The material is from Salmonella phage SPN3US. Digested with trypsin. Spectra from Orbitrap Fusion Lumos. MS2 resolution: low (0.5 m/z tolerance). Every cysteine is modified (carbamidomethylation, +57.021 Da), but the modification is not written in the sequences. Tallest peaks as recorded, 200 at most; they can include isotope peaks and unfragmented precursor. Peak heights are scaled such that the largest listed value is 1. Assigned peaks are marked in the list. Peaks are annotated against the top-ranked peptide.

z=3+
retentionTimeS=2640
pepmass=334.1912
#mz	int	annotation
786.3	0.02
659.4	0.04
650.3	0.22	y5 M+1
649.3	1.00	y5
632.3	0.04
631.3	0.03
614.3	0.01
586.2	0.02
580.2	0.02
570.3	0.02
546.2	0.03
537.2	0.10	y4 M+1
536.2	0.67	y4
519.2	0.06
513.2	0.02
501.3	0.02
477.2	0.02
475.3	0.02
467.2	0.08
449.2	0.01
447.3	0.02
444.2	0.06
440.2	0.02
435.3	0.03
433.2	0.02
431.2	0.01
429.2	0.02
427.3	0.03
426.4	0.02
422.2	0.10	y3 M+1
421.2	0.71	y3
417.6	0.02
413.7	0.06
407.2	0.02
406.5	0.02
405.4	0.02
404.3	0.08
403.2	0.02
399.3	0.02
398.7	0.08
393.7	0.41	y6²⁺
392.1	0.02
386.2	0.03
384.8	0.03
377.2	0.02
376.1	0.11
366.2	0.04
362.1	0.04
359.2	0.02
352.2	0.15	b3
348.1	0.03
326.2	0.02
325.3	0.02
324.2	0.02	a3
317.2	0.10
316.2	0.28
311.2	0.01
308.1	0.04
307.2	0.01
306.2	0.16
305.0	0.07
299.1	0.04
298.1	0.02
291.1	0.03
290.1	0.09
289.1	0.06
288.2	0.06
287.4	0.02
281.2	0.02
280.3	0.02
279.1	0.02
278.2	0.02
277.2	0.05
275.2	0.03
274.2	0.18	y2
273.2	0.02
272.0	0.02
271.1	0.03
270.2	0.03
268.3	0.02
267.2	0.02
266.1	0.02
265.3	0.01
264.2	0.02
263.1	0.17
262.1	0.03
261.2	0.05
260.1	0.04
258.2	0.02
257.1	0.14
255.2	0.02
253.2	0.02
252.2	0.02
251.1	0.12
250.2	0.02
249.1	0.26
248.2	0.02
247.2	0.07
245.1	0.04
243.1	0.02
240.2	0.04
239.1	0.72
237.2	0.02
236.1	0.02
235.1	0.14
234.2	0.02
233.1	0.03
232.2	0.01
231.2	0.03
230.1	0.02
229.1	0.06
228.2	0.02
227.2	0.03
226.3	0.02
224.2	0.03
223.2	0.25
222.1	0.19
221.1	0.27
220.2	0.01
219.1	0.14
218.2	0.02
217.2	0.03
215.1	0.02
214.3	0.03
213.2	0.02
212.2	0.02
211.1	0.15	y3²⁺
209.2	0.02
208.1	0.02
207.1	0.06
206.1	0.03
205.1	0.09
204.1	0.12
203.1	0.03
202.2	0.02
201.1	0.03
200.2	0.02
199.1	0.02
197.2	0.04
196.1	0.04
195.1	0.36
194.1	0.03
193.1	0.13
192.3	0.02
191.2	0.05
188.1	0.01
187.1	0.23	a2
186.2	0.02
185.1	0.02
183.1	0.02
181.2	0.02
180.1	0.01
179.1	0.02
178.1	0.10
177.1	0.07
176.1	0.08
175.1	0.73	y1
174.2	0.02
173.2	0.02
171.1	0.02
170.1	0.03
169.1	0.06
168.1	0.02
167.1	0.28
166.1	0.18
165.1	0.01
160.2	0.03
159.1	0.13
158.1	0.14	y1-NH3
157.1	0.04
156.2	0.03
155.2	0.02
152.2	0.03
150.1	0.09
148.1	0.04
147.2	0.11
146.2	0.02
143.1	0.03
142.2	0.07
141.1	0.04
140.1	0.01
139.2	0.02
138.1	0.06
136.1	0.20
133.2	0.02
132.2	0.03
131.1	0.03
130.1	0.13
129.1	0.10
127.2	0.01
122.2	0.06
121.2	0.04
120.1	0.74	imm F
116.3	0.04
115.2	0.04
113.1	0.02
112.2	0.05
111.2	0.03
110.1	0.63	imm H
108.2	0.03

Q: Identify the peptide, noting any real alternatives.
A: LTHIDFVR [almost certain]